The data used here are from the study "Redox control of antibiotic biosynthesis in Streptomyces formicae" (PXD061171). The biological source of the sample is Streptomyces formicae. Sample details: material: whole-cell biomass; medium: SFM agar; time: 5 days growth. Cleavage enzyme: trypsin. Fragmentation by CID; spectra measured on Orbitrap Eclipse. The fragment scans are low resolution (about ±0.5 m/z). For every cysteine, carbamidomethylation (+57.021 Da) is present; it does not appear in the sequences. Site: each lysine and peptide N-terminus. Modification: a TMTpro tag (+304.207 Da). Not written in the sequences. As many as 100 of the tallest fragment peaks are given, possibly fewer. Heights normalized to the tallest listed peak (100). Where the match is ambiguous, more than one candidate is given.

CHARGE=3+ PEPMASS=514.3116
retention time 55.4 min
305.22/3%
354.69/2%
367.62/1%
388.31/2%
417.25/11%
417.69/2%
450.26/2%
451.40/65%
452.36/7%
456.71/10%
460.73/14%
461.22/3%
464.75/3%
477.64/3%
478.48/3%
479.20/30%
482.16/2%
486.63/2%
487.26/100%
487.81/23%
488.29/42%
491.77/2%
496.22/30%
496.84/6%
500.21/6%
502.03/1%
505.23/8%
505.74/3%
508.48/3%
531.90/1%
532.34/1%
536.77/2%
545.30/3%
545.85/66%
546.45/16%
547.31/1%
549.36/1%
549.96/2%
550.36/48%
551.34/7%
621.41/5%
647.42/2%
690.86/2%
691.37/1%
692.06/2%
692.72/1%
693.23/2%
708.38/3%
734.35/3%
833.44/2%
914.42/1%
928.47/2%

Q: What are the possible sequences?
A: {"GSGVEVSAVK": "high, 99%"}

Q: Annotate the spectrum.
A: 487.26 is b8-H2O++ | 545.85 is b9++ | 451.40 is y1 | 550.36 is y2 | 496.22 is b8++ | 460.73 is b7++ | 417.25 is b6++ | 452.36 is y1 13C | 551.34 is y2 13C | 621.41 is y3 | 508.48 is parent-H2O+++ | 708.38 is y4 | 734.35 is b5 | 833.44 is b6